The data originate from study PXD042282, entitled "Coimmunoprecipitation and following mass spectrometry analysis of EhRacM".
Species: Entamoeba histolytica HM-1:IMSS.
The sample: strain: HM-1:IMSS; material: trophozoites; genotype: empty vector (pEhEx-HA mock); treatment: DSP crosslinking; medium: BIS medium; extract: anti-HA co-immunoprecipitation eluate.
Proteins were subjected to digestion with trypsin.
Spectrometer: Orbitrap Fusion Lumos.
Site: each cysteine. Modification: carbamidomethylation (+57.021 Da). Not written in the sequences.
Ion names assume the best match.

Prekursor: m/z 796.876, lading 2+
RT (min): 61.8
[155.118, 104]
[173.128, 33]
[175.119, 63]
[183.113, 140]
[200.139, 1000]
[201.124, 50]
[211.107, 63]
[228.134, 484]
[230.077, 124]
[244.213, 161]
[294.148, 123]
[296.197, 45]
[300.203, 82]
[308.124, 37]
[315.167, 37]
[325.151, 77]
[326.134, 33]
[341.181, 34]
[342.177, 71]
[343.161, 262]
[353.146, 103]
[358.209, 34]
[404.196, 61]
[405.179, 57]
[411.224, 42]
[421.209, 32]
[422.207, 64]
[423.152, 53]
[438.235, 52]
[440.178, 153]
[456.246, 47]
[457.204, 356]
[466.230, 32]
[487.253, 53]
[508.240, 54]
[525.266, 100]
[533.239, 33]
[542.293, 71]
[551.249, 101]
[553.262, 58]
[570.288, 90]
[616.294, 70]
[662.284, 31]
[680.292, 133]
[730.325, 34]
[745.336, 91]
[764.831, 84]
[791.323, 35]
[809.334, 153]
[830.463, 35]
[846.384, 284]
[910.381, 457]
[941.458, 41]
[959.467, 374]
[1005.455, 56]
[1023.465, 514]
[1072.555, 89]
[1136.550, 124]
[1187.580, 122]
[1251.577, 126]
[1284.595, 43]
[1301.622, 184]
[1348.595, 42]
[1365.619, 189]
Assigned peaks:
mz,ion
294.148,y2
422.207,y3
551.249,y4
680.292,y5
809.334,y6
910.381,y7
1023.465,y8
1136.550,y9
1251.577,y10
1365.619,y11
228.134,b2
342.177,b3
457.204,b4
570.288,b5
358.209,y3-CH4SO
404.196,y3-H2O
487.253,y4-CH4SO
533.239,y4-H2O
616.294,y5-CH4SO
662.284,y5-H2O
745.336,y6-CH4SO
791.323,y6-H2O
846.384,y7-CH4SO
959.467,y8-CH4SO
1005.455,y8-H2O
1072.555,y9-CH4SO
1187.580,y10-CH4SO
1301.622,y11-CH4SO
1348.595,y11-NH3
211.107,b2-NH3
325.151,b3-NH3
440.178,b4-NH3
553.262,b5-NH3
200.139,a2
542.293,a5
230.077,internal ND
343.161,internal LND
456.246,internal LNDI
Sequence: NLNDILTEEEQM[Oxidation]K (0.99)
Chemical formula: C65H109N17O27S; Theoretical neutral mass: 1591.7400 Da; Explained intensity: 80%; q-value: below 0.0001; Order taken from the database: N1-L2, M12-K13